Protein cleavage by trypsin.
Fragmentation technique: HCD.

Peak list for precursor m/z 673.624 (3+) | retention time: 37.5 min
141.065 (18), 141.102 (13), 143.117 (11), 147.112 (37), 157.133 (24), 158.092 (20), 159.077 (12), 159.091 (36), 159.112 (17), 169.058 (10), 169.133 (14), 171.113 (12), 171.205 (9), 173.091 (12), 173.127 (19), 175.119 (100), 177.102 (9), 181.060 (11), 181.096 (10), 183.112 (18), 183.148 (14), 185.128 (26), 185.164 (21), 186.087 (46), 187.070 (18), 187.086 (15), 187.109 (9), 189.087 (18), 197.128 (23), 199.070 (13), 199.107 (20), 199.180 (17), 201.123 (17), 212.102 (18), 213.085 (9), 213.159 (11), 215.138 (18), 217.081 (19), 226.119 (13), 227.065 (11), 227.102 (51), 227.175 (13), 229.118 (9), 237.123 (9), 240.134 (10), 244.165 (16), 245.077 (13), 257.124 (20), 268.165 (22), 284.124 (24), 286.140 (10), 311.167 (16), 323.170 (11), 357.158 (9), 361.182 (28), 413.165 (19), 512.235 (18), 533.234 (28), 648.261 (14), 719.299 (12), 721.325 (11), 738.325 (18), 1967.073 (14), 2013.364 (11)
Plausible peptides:
- SEPEGEVPEFGAAADGDADR | high, 85%
Elemental formula: C83H123N23O36; Calculated monoisotopic mass: 2017.8501 Da; Backbone bonds with an ion: 6 of 19; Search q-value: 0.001; Order taken from the database: S1-E2, P3-A13, G16-D17, A18-D19
Ions assigned: 158.092 = y1-NH3; 175.119 = y1; 181.096 = y3²⁺; 189.087 = a2; 199.070 = b2-H2O; 217.081 = b2; 284.124 = int PEG; 286.140 = a3; 361.182 = y3; 413.165 = int EPEG; 512.235 = int PEGEV; 533.234 = y5; 648.261 = y6; 719.299 = y7